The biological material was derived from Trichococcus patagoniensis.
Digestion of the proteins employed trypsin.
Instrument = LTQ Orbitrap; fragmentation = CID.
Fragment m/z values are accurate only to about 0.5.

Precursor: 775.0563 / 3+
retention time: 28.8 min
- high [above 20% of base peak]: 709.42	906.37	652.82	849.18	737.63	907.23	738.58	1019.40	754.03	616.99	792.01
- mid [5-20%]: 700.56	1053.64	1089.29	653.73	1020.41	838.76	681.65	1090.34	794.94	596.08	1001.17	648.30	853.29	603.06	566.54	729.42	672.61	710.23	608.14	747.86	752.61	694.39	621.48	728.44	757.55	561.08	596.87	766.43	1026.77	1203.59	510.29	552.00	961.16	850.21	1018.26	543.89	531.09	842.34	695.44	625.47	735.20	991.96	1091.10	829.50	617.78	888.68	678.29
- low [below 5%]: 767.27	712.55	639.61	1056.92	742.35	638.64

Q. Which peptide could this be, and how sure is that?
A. M(+15.99)RDFKPDTIIAIGGGSPM(+15.99)DAAK
P(correct): 99%

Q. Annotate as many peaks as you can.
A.
- 709.42: y15++ or b12++
- 906.37: y10+ or b7+
- 652.82: b11++
- 849.18: y9+
- 737.63: b13++
- 1019.40: y11+
- 1053.64: b20++
- 1089.29: b21++
- 1020.41: y11+ isotope
- 838.76: b16++
- 794.94: b15++
- 648.30: y6+
- 694.39: b5+
- 766.43: b14++
- 1203.59: y13+
- 510.29: y11++
- 850.21: y9+ isotope
- 735.20: y7+

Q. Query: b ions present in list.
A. b5, b11, b13, b14, b15, b16, b20 and b21.

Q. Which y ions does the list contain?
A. y6, y7, y9, y11 and y13.

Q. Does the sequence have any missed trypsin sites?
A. Cleavage did not occur after R2; the total is 1.

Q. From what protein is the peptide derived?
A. Aldehyde-alcohol dehydrogenase (C8U37_1337, A0A2T5I843), residues 541 to 562.